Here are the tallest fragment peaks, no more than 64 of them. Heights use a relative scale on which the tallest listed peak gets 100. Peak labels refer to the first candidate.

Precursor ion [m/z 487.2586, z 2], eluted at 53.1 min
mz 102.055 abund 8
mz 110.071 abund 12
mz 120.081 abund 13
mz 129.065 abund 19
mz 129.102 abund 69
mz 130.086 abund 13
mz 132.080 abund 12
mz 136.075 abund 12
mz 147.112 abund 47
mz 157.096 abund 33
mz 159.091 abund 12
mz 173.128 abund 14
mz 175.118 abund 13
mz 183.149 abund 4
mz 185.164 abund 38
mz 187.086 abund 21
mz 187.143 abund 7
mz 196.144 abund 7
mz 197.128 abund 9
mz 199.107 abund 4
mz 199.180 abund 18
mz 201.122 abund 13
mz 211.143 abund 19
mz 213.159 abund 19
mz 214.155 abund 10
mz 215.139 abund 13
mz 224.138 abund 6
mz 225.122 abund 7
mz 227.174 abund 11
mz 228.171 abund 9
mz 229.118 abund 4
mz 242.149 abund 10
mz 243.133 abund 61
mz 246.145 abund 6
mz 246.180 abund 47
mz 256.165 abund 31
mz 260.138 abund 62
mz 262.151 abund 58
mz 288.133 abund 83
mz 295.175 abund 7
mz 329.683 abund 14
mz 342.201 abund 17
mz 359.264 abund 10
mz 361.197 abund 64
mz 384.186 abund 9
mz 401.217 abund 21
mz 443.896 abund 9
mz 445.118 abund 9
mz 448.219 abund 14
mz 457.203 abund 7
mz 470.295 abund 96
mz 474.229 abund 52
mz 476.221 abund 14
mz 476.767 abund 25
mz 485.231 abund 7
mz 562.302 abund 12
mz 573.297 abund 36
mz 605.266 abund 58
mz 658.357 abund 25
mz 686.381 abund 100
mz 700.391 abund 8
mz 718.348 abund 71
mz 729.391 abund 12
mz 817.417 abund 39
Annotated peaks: y_1 (175.12), y_2 (262.15), y_4 (474.23), y_5 (573.30), y_6 (686.38), b_2 (288.13), b_3 (401.22), y_4-NH3 (457.20), a_2 (260.14), imm W (159.09)
Candidate: TWLVPDSR - 99%
Mods: none | Chemical formula: C44H68N12O13 | Error: -0.2 ppm | Backbone bonds with an ion: 5 of 7 | Protein: Mucin-5B (MUC5B, Q9HC84) | Organism: Homo sapiens | Order not fixed by the main ion series: T1-W2, P5-D6

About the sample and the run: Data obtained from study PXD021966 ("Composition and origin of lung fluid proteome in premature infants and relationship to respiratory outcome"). Material from Homo sapiens was analysed. Experimental condition: material: tracheal aspirate; clinical group: intubated premature infant with lung injury. Protease used: trypsin. Run on Q Exactive, fragmented with HCD.